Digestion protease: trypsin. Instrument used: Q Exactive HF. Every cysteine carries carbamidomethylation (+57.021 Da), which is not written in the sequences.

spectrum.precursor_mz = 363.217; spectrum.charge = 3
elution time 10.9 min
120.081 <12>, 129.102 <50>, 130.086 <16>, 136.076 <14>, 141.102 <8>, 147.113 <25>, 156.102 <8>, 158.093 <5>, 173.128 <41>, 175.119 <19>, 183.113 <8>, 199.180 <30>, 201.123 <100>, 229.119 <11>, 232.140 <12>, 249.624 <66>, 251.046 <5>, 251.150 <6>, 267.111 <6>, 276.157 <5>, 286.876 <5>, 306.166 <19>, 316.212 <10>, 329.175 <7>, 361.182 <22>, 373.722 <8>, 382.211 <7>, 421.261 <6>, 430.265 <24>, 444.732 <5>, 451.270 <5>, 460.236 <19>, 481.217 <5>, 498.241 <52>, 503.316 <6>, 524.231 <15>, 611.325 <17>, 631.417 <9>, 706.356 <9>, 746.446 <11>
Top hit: DILDKKVEK
Probability: 99%
PTMs: none
Calculated monoisotopic mass: 1086.6285 Da
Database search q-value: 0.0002
Measured neutral mass: 1086.629 Da
Stretches of unproven order: D1-I2, K6-V7
Annotation:
129.102	y1-H2O
130.086	y1-NH3
147.113	y1
201.123	a2
229.119	b2
276.157	y2
316.212	y5(2+)
373.722	y6(2+)
421.261	y7-H2O(2+)
430.265	y7(2+)
503.316	y4
631.417	y5
746.446	y6